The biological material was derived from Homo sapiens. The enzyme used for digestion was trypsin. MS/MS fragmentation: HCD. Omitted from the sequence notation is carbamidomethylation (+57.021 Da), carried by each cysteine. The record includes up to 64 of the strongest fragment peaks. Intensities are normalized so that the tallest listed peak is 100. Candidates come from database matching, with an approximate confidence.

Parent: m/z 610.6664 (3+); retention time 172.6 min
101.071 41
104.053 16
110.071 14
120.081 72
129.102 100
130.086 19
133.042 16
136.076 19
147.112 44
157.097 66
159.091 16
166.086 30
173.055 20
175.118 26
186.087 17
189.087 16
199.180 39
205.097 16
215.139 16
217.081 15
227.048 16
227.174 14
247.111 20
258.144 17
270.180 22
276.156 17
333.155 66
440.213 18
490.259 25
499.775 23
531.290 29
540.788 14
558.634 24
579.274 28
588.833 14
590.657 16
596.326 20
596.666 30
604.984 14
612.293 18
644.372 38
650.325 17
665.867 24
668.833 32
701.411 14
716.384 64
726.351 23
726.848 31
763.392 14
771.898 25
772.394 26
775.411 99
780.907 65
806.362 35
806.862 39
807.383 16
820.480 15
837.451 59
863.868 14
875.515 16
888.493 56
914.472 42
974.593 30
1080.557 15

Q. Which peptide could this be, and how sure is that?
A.
1. [Carbamyl]-LLETHIHNQGLAAIEK (almost certain)

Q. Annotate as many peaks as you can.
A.
* 101.07 = Imm-Q
* 110.07 = Imm-H
* 129.10 = a(1)
* 130.09 = y(1)-NH3
* 147.11 = y(1)
* 157.10 = b(1)
* 258.14 = y(2)-H2O
* 270.18 = b(2)
* 276.16 = y(2)
* 540.79 = y(10)^2+
* 558.63 = y(15)^3+
* 604.98 = precursor-NH3^3+
* 665.87 = y(12)^2+
* 701.41 = y(7)
* 716.38 = y(13)^2+
* 771.90 = y(14)-H2O^2+
* 772.39 = y(14)-NH3^2+
* 780.91 = y(14)^2+
* 837.45 = y(15)^2+